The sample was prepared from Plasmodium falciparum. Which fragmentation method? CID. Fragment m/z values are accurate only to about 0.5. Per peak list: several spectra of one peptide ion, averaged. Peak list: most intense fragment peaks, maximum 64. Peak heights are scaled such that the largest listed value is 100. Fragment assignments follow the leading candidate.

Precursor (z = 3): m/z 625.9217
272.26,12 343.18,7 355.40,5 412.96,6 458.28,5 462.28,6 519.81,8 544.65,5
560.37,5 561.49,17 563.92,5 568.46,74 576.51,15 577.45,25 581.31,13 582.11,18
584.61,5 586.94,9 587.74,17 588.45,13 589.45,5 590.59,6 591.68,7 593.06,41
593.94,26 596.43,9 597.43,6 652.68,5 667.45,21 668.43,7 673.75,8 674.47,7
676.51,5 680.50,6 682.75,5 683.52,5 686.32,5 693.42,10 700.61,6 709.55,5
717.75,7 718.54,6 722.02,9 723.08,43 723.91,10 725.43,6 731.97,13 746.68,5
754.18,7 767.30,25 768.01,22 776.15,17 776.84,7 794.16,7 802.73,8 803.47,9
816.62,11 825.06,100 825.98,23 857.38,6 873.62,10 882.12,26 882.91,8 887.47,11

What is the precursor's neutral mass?
Multiplying (m/z − 1.00728) by 3 gives a neutral mass of 1874.743 Da.

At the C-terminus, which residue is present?
R, arginine.

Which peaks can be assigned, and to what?
272.26 y2 +PR, 458.28 y4 +GE, 462.28 y8^2, 519.81 y9^2 +D, 667.45 y11^2 +NT(+79.97), 731.97 y12^2 +E, 767.30 y13^2 +A, 825.06 y14^2 +D, 882.12 y15^2 +N, 588.45 y15^3, 343.18 b3 +LND, 561.49 y10-H3PO4^2, 682.75 y12-H3PO4^2, 802.73 b14^2 or b15-H3PO4^2, 593.06 parent-H3PO4^3

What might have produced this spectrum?
1) LNDAENT(+79.97)DVDNHGEPR | high, 99%

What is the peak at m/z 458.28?
It is y4 at m/z 458.28: the last 4 residues (GEPR), charge 1+.

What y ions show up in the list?
y2, y4, y8, y9, y11, y12, y13, y14 and y15.

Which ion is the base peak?
Ion y14^2 is the peak at m/z 825.06: the last 14 residues (DAENTDVDNHGEPR), charge 2+.